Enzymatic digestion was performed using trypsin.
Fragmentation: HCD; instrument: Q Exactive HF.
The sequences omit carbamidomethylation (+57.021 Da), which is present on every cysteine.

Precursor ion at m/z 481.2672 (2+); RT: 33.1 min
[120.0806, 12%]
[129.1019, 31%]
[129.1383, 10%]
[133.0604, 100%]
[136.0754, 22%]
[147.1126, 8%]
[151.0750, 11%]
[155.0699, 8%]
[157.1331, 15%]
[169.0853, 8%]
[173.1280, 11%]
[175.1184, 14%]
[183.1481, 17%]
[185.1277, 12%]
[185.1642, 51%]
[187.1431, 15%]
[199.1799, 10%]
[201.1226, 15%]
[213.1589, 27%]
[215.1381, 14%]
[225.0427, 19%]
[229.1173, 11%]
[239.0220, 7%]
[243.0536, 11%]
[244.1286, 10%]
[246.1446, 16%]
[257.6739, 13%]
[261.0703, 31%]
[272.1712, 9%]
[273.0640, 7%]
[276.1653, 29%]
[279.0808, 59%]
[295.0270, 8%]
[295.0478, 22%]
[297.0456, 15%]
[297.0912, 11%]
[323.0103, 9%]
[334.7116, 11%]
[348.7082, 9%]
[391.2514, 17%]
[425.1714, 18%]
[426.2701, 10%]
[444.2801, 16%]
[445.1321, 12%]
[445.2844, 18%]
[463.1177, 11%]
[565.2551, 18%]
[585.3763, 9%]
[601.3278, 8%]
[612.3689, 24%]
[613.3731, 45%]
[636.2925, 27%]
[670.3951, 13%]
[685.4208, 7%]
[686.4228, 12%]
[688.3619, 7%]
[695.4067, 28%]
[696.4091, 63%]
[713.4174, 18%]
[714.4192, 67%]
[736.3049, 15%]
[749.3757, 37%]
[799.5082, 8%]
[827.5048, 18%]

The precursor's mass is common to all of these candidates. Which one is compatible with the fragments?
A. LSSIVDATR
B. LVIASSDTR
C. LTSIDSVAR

(B)
Tally of matched b and y ions: 3 for A, 6 for B and 2 for C.

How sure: 99%
Peak identities:
m/z 175.1184: y1
m/z 276.1653: y2
m/z 565.2551: y5
m/z 636.2925: y6
m/z 749.3757: y7
m/z 213.1589: b2
m/z 185.1642: a2